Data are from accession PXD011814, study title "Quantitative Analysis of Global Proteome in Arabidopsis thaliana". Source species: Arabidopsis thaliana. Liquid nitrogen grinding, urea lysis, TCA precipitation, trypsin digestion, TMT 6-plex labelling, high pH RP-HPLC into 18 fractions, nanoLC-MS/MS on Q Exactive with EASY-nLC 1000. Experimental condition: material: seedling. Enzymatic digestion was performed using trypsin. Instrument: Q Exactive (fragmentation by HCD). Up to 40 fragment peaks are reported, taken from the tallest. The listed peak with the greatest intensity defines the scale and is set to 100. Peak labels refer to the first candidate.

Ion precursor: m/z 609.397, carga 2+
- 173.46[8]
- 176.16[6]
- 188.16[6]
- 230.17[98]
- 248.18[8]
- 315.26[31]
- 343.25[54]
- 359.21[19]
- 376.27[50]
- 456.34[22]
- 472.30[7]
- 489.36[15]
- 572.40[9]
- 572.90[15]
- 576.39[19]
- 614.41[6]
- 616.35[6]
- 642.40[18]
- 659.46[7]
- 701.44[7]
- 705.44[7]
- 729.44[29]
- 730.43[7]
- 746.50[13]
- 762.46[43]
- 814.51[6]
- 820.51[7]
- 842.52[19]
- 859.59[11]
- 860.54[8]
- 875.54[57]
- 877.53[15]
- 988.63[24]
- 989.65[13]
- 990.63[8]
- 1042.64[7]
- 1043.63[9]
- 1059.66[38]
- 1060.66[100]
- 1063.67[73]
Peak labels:
376.27  y1
489.36  y2
576.39  y3
705.44  y4
762.46  y5
875.54  y6
343.25  b1
456.34  b2
642.40  b4
729.44  b5
842.52  b6
315.26  a1
701.44  a5
230.17  tag ion
Proposed sequence: (+229.16)-ILGESIK(+229.16)
Confidence in the match: 0.99
Modifications: a TMT 6/10/11-plex tag on the N-terminus and a TMT 6/10/11-plex tag on K7 | Monoisotopic mass: 1216.7797 Da | Share of listed intensity explained: 52% | Backbone bonds with an ion: 6 of 6 | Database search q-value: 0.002 | Observed mass: 1216.779 Da | Order not fixed by the main ion series: none